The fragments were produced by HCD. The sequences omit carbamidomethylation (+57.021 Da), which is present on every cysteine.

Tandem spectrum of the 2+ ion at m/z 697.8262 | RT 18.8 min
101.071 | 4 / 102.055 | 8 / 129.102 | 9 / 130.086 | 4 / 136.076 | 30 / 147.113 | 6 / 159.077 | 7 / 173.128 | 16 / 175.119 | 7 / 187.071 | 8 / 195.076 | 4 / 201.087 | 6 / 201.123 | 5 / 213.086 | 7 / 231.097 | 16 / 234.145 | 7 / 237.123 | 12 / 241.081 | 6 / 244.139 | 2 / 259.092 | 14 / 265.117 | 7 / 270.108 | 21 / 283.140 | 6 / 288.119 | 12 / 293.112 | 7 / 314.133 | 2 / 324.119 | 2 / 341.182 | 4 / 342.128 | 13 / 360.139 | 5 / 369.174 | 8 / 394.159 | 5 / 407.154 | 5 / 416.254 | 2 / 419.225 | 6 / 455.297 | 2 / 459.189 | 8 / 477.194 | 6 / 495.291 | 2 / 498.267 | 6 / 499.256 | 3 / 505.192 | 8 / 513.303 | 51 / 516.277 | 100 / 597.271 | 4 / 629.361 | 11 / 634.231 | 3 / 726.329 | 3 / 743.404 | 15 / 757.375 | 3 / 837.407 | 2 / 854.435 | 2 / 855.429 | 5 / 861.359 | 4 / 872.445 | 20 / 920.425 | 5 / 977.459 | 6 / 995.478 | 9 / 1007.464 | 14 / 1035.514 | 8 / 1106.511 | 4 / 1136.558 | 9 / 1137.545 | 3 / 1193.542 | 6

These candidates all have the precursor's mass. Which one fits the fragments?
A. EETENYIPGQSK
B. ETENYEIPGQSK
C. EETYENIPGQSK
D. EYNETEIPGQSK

Option C. Matches (b and y ions) = 9 for A, 8 for B, 11 for C and 7 for D.

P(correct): 0.99
Explained peaks:
147.11 y1
234.15 y2
419.23 y4
516.28 y5
629.36 y6
743.40 y7
872.45 y8
1035.51 y9
1136.56 y10
259.09 b2
360.14 b3
129.10 y1-H2O
130.09 y1-NH3
498.27 y5-H2O
499.26 y5-NH3
854.44 y8-H2O
241.08 b2-H2O
342.13 b3-H2O
505.19 b4-H2O
634.23 b5-H2O
861.36 b7-H2O
102.06 a1
231.10 a2
237.12 int(TY-CO)
265.12 int(TY)
283.14 int(PGQ)
293.11 int(YE)
394.16 int(ETY)
407.15 int(YEN)
101.07 Imm-Q
136.08 Imm-Y